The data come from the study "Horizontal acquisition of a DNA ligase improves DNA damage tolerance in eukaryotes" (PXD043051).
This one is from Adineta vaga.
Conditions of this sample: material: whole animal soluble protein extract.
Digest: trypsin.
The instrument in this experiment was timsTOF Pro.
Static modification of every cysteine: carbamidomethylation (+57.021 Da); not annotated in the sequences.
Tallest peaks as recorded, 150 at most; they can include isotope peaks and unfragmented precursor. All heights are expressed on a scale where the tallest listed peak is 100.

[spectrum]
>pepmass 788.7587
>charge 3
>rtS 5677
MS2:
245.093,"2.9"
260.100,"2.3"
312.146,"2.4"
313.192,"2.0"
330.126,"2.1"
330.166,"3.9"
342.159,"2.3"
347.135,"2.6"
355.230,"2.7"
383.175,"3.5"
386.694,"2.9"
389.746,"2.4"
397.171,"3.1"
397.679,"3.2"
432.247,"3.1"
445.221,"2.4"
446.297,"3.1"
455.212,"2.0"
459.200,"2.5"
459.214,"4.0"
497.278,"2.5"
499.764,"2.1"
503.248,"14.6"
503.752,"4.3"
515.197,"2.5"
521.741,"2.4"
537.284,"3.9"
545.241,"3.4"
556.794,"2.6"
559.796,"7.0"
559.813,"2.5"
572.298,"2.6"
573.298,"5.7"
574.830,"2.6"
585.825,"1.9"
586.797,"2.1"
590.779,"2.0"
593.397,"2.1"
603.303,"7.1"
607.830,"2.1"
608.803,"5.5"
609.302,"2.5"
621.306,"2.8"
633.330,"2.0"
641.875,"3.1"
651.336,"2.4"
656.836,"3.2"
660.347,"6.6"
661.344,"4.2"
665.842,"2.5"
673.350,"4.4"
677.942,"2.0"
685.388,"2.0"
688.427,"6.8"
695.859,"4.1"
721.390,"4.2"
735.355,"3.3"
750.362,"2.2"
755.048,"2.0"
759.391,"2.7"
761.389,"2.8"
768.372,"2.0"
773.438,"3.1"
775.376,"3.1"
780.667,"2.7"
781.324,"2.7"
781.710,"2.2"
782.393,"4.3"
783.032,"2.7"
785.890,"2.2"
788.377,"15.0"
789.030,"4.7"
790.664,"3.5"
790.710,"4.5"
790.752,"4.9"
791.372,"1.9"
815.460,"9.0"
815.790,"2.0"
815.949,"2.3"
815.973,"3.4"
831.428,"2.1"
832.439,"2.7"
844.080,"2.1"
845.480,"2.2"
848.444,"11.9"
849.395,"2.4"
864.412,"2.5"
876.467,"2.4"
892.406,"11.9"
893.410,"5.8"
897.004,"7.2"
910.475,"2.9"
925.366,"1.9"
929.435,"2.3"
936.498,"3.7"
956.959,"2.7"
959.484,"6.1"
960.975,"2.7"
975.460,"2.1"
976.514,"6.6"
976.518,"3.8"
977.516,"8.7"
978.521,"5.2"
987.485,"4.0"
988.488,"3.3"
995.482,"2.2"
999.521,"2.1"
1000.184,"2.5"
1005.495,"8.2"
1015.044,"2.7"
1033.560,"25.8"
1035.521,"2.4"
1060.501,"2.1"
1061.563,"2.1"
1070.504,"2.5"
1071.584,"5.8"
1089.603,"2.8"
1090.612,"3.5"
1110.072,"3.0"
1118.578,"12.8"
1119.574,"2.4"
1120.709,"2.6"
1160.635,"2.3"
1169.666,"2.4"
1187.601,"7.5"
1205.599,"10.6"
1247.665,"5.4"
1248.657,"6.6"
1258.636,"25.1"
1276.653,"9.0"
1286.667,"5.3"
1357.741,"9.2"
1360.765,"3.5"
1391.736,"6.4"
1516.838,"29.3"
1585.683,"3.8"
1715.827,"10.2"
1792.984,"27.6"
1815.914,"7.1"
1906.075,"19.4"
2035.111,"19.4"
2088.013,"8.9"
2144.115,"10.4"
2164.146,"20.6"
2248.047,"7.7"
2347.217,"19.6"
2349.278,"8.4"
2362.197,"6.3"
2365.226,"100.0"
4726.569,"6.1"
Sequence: SLEEIYLFSLPIKEADIIDR
Confidence: 0.90
Mods: none
Formula: C109H174N24O34
Theoretical neutral mass: 2363.2624 Da
Mass error: -3.4 ppm
Bonds covered: 10 of 19
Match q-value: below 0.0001
Peak labels: 831.428: y7, 1169.666: y10, 641.875: y11 2+, 685.388: y12 2+, 1516.838: y13, 815.460: y14 2+, 1792.984: y15, 897.004: y15 2+, 1906.075: y16, 2035.111: y17, 2164.146: y18, 330.166: b3, 459.214: b4, 572.298: b5, 735.355: b6, 848.444: b7, 977.516: b8-H2O, 978.521: b8-H2O M+1